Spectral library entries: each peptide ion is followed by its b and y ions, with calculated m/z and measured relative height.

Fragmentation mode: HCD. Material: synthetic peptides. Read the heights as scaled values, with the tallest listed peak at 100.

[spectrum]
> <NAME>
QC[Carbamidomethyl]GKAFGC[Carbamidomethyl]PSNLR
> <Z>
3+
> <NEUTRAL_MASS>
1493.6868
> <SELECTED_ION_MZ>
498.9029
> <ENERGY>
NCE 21
586.3307/100 (y5)|293.6690/43 (y5++)|489.2780/24 (y4)|
375.1736/24 (b7++)|603.8060/22 (y11++)|683.8214/10 (y12++)|
455.1889/8 (b8++)|373.6843/7 (y6++)|289.0965/5 (b2)|
475.7293/5 (y8++)|175.1190/5 (y1)|749.3399/4 (b7)|
402.2459/4 (y3)|746.3614/3 (y6)

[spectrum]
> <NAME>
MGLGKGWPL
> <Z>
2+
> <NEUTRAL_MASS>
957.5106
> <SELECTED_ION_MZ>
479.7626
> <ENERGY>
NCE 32
229.1547/100 (y2)|827.4774/40 (y8)|189.0692/30 (b2)|
730.3705/28 (b7)|657.3719/19 (y6)|132.1019/16 (y1)|
770.4559/11 (y7)|544.2912/6 (b6)|302.1533/5 (b3)|
414.2153/4 (b8++)|487.2697/4 (b5)

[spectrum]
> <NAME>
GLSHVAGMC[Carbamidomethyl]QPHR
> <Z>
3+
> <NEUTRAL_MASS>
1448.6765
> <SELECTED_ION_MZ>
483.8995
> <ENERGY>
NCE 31
409.2306/100 (y3)|753.3712/27 (b8)|175.1190/25 (y1)|
697.3198/22 (y5)|622.3307/19 (b7)|537.2892/18 (y4)|
205.1190/16 (y3++)|478.7131/14 (y8++)|171.1128/11 (b2)|
312.1779/11 (y2)|640.2928/10 (y11++)|395.2037/10 (b4)|
443.1945/10 (y7++)|494.2722/9 (b5)|913.4019/8 (b9)|
596.7767/7 (y10++)|956.4189/7 (y8)|565.3093/7 (b6)|
528.2473/6 (y9++)|885.3818/6 (y7)|377.1892/5 (b8++)|
349.1636/4 (y5++)|414.6838/4 (y6++)|1055.4873/3 (y9)|
457.2046/3 (b9++)|1041.4604/3 (b10)|258.1448/3 (b3)

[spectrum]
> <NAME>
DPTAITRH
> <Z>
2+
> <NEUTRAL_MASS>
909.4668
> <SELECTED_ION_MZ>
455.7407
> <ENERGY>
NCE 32
156.0768/100 (y1)|755.4046/42 (b7)|597.3467/13 (y5)|
698.3944/10 (y6)|526.3096/9 (y4)|385.1718/6 (b4)|
299.1770/1 (y5++)

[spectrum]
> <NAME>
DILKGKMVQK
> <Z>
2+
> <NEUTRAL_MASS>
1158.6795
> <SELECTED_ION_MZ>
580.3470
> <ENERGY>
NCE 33
690.3967/100 (y6)|818.4917/96 (y7)|229.1183/77 (b2)|
147.1128/69 (y1)|931.5757/53 (y8)|466.2915/52 (y8++)|
409.7495/25 (y7++)|885.5226/20 (b8)|275.1714/17 (y2)|
786.4542/14 (b7)|342.2024/12 (b3)|505.2803/12 (y4)|
633.3752/11 (y5)|1013.5812/11 (b9)

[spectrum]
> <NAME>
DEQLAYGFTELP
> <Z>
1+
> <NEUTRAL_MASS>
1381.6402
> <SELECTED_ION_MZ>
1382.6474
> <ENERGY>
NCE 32
373.1354/100 (b3)|557.2566/97 (b5)|486.2195/80 (b4)|
720.3199/39 (b6)|777.3414/27 (b7)|245.0768/23 (b2)|
924.4098/18 (b8)|116.0706/3 (y1)